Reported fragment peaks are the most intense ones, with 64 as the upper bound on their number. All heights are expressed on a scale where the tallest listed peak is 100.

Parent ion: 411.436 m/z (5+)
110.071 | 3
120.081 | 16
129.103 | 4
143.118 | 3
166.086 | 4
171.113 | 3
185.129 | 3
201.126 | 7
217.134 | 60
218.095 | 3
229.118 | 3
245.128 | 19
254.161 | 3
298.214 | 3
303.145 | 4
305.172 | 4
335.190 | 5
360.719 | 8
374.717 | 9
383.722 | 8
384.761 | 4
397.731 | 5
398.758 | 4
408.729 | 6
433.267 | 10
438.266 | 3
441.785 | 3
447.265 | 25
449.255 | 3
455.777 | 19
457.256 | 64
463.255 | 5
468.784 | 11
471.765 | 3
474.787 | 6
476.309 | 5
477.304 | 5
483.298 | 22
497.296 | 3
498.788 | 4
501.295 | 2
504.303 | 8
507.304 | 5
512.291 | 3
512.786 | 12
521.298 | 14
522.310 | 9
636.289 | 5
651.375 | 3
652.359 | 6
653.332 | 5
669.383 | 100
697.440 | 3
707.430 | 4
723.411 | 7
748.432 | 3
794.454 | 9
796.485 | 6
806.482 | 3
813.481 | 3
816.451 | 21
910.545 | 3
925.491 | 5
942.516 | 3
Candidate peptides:
- DLRKLAVNMVPFPRLHF	0.99
Chemical formula: C96H153N27O21S
Share of listed intensity explained: 68%
Bond coverage: 10 of 16
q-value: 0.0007
Interpreted peaks: y1 166.086, y2 303.145, y5 669.383, y6 816.451, y6++ 408.729, y7++ 457.256, y7+++ 305.172, b2 229.118, b6 697.440, b7++ 398.758, b8 910.545, b8++ 455.777, b9++ 521.298, y5-NH3 652.359, b8-NH3++ 447.265, b9-H2O++ 512.291, b9-NH3++ 512.786, a2 201.126, int. AV-CO 143.118, int. AV 171.113, int. LA 185.129, int. PF-CO 217.134, int. PF 245.128, int. PR 254.161, int. PRLH 504.303, H immonium 110.071, F immonium 120.081

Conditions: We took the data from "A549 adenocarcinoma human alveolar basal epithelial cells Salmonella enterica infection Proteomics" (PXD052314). Species listed for the study: Escherichia coli and Homo sapiens. Conditions of this sample: strain: A549; material: cells. These are peptides measured without any protease digest. These are HCD spectra acquired on Orbitrap Exploris 480.